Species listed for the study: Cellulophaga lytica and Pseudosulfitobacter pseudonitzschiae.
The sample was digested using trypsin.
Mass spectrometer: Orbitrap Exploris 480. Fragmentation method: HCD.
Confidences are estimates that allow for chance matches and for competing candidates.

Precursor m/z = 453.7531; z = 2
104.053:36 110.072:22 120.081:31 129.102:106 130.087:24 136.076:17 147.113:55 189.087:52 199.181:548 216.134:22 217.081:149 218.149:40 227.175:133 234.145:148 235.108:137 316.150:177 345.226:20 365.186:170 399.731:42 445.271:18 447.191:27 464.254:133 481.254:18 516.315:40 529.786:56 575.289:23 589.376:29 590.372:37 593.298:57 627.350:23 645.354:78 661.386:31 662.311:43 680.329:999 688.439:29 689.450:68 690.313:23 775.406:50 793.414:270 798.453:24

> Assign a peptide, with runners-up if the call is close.
LLSEVMSK [0.99]

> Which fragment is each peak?
147.113 = y1 +K | 234.145 = y2 +S | 365.186 = y3 +M | 464.254 = y4 +V | 593.298 = y5 +E | 680.329 = y6 +S | 793.414 = y7 +L | 227.175 = b2 +LL | 129.102 = y1-H2O | 130.087 = y1-NH3 | 216.134 = y2-H2O | 575.289 = y5-H2O | 775.406 = y7-H2O | 199.181 = a2 | 189.087 = internal-SE-CO | 217.081 = internal-SE | 316.150 = internal-SEV | 447.191 = internal-SEVM | 104.053 = M immonium

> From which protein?
Xylose isomerase domain-containing protein TIM barrel (Celly_1666, F0RAT4, Cellulophaga lytica), residues 213 to 220.

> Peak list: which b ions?
b2.

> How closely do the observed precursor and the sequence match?
The error is +2.7 ppm, given a calculated m/z of 453.7519.

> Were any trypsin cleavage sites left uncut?
Zero.